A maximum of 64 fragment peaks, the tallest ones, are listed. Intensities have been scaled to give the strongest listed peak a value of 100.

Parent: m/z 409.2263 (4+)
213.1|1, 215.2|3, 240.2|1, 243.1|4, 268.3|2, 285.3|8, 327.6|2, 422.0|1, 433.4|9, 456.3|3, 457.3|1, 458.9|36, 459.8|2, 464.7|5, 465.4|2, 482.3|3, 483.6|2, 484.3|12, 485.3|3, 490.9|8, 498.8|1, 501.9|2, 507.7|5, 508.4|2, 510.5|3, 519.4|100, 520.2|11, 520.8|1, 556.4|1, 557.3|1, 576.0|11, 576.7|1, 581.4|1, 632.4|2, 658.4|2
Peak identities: y9^2 at 519.4, b8^2 at 458.9, b4 at 484.3, y10^2 at 576.0, y7^2 at 433.4, y8^2 at 490.9, y12^3 at 464.7, y13^3 at 507.7, b2 at 243.1, a2 at 215.2, b4 M+1 at 485.3, a4 at 456.3, y4 at 482.3
ID: LEQLIGDFHVGHIR (prob. 99%)
Theoretical neutral mass: 1632.8736 Da
Explained intensity: 80%
Bond coverage: 8 of 13
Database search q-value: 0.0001
Residues the ladder does not order: Q3-L4, H9-V10, G11-R14

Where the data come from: Conditions of this sample: organism: Bdellovibrio bacteriovorus; material: cells; extract: sucrose gradient top fraction (soluble cytosolic proteins); method: LTQ Orbitrap Velos, CID, 120 min stepped gradient. The protease used was trypsin. Acquired with CID fragmentation. Fragment m/z values are accurate only to about 0.5.